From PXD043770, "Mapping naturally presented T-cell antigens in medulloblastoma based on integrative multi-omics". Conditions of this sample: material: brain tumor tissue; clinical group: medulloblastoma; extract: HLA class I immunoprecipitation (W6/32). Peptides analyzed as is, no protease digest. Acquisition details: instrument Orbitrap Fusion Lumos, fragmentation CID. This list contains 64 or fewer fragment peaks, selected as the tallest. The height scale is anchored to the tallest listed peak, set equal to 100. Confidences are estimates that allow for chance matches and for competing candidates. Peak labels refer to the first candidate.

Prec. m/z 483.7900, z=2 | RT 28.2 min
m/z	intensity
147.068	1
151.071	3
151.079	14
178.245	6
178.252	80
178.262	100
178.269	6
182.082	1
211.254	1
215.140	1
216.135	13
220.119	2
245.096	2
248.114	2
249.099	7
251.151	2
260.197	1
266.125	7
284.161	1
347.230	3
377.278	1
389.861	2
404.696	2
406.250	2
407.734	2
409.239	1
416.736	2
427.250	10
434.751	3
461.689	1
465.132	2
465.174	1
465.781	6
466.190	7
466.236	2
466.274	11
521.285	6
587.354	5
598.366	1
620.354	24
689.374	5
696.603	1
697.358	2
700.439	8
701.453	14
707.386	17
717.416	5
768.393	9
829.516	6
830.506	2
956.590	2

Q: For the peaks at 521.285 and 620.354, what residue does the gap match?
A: Spacing 99.069 -> valine (V), residue mass 99.068.

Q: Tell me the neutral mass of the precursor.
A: Multiplying (m/z − 1.00728) by 2 gives a neutral mass of 965.565 Da.

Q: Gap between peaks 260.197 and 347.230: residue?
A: They sit 87.033 apart, and that matches serine (S) (residue mass 87.032).

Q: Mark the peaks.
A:
- 260.20: y2 +KI
- 347.23: y3 +S
- 701.45: y7
- 829.52: y8 +Q
- 266.13: b2 +HQ
- 521.29: b5 +AAI
- 620.35: b6 +V
- 707.39: b7 +S
- 215.14: y4-NH3++
- 248.11: b2-H2O
- 249.10: b2-NH3
- 689.37: b7-H2O
- 409.24: b8-H2O++

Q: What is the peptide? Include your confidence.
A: HQAAIVSKI (prob. 99%)

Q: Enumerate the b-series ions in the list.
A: b2, b5, b6 and b7.

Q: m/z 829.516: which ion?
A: What appears at m/z 829.516 is y8, namely the last 8 residues (QAAIVSKI), charge 1+.

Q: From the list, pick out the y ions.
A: y2, y3, y7 and y8.